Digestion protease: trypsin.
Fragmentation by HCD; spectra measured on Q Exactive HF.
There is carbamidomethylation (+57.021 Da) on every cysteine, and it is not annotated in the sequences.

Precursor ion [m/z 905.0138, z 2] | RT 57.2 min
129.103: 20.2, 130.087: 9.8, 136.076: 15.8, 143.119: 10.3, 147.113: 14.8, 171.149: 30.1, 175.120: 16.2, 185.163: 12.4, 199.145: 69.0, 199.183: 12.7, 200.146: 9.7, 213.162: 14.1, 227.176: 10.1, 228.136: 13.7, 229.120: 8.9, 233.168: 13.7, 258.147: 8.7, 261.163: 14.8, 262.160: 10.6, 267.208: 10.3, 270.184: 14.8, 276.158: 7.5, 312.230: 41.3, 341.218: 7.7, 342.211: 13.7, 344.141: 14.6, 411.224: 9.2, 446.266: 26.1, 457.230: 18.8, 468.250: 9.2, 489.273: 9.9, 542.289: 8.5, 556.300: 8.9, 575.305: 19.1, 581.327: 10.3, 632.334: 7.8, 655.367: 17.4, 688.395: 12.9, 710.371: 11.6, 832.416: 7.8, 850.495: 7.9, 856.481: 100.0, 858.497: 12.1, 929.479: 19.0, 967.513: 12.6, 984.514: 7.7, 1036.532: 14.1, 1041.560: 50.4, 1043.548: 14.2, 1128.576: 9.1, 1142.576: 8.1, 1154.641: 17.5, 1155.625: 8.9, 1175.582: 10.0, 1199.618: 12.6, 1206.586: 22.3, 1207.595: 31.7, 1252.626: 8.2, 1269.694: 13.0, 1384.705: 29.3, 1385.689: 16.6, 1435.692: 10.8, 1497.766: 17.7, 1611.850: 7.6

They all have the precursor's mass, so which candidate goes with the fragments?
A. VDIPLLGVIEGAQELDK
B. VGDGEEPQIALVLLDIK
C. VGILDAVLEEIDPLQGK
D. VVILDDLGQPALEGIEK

Answer: D
The matched b and y ions number 2 for A, 1 for B, 2 for C and 14 for D.

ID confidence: 99%
Annotated peaks:
129.10  y1-H2O+
130.09  y1-NH3+
147.11  y1+
171.15  a2+
199.15  b2+
199.18  int. IL-CO
213.16  int. VI
227.18  int. IL
229.12  int. LD
258.15  y2-H2O+
276.16  y2+
312.23  b3+
411.22  int. PALE
446.27  y4+
457.23  int. ILDD
468.25  int. PALEG
575.31  y5+
655.37  b6+
688.40  y6+
856.48  y8+
967.51  y9-NH3+
1041.56  y10+
1154.64  y11+
1252.63  y12-NH3+
1269.69  y12+
1384.71  y13+
1497.77  y14+